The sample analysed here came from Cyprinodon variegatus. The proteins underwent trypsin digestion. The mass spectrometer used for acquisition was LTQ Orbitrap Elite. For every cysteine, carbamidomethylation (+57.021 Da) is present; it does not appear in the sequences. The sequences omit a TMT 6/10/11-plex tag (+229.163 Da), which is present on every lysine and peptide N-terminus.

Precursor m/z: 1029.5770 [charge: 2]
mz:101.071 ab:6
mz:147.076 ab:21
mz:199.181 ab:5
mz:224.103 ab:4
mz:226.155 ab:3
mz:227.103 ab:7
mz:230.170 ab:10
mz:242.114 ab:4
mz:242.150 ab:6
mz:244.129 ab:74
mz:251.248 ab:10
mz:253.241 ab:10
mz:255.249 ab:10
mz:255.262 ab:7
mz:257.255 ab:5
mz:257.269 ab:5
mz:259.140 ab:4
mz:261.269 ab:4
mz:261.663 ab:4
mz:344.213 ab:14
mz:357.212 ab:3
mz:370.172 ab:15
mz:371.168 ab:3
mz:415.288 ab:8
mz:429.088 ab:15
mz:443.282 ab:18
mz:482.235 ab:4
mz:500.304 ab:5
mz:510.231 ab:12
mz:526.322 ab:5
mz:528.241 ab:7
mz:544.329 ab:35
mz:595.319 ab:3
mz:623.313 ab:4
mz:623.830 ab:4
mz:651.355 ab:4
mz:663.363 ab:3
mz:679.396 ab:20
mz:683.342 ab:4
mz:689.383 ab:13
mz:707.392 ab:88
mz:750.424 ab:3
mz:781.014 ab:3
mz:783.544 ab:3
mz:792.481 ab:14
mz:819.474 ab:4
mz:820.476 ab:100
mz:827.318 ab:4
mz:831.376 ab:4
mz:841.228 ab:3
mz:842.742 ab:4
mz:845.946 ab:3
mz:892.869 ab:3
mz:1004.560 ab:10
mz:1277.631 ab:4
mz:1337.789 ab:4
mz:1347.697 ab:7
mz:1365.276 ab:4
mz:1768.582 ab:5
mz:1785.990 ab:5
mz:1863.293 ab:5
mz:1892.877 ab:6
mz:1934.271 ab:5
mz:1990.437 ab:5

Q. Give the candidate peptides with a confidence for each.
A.
1) NVTYLPSGQGTLLQLPQ (almost certain)

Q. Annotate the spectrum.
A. 101.071: Q immonium, 147.076: y1, 224.103: int. PSG-H2O, 227.103: y2-NH3, 230.170: intact tag, 242.114: int. PSG, 242.150: int. LQ, 244.129: y2, 344.213: b1, 357.212: y3, 370.172: int. PSGQ, 415.288: a2, 443.282: b2, 526.322: b3-H2O, 528.241: int. PSGQGT, 544.329: b3, 679.396: a4, 689.383: b4-H2O, 707.392: b4, 792.481: a5, 820.476: b5, 1004.560: b7

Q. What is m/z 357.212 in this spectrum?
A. m/z 357.212, ion y3, the last 3 residues (LPQ), charge 1+.

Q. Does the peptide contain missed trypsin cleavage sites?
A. There are none.